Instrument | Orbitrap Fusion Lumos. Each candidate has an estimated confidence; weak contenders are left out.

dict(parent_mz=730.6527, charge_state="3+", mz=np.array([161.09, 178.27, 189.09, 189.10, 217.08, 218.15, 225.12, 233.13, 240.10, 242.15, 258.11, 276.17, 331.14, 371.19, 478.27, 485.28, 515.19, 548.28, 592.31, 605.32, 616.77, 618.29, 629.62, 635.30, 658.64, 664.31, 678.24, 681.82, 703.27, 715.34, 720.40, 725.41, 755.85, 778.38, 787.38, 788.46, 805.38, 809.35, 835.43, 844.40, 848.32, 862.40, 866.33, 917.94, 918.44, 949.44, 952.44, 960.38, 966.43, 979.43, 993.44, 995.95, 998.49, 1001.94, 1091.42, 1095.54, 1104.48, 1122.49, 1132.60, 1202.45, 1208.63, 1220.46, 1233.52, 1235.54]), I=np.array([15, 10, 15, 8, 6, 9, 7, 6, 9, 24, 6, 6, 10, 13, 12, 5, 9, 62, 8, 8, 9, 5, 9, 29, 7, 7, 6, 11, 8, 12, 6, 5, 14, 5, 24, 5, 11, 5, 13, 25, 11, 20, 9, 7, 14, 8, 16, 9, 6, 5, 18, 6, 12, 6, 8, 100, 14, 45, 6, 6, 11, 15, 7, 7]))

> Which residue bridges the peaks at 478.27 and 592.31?
Delta = 114.04; match: asparagine (N) (residue mass 114.04).

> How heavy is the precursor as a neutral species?
Computed: 2188.936 Da. Method: (m/z − 1.00728) × 3.

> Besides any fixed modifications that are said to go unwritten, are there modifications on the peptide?
Yes. Modification list: phosphorylation on S3.

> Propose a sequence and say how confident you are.
TSS[Phospho]FNDSYLPYDKNPYAK 0.95

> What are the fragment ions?
1095.54 y9, 548.28 y9^2, 844.40 y14^2, 787.38 y13^2, 952.44 y16-H3PO4^2, 161.09 a2, 189.09 b2, 918.44 y15^2 M+1, 835.43 y7, 998.49 y8, 715.34 internal PYDKNP, 478.27 y4, 1208.63 y10, 218.15 y2, 592.31 y5, 917.94 y15^2, 720.40 y6, 258.11 b3-H3PO4, 995.95 y17-H3PO4^2, 618.29 internal PYDKN, 778.38 y13-H2O^2

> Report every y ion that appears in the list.
y2, y4, y5, y6, y7, y8, y9, y10, y13, y14 and y15.

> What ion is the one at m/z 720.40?
It is y6 at m/z 720.40: the last 6 residues (KNPYAK), charge 1+.

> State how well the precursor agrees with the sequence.
The error is +0.4 ppm relative to the theoretical m/z of 730.6524.

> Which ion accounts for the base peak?
The peak at m/z 1095.54 is y9: the last 9 residues (PYDKNPYAK), charge 1+.